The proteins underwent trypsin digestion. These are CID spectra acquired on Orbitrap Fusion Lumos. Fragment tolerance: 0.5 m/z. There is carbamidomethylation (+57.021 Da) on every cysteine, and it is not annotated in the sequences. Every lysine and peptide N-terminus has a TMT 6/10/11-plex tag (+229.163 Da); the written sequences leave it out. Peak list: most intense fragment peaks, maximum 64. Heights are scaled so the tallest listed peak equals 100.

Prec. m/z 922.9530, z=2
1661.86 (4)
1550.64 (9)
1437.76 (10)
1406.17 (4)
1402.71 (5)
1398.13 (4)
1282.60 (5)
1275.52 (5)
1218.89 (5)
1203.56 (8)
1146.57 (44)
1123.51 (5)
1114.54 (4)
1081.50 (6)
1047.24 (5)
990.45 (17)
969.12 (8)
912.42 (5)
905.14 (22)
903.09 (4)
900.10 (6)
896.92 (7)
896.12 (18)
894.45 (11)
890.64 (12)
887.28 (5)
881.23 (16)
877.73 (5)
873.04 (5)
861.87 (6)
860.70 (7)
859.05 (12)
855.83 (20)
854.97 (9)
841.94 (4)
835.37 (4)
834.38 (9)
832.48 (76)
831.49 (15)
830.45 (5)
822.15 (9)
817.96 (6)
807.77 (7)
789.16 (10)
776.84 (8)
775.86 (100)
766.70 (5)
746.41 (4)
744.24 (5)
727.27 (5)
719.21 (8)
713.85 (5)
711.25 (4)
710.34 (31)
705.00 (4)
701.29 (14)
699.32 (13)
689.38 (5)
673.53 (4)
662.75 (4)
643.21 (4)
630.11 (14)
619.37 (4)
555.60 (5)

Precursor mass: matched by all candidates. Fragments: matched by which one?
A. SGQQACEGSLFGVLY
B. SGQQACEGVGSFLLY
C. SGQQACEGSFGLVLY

Chosen: B (SGQQACEGVGSFLLY). The counts of b and y ions that match are 8 for A, 12 for B and 8 for C.

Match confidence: near certain
Fragment ions: {"y6": 699.32, "b4": 630.11, "b5": 701.29, "b7": 990.45, "b9": 1146.57, "b10": 1203.56, "b12": 1437.76, "b13": 1550.64}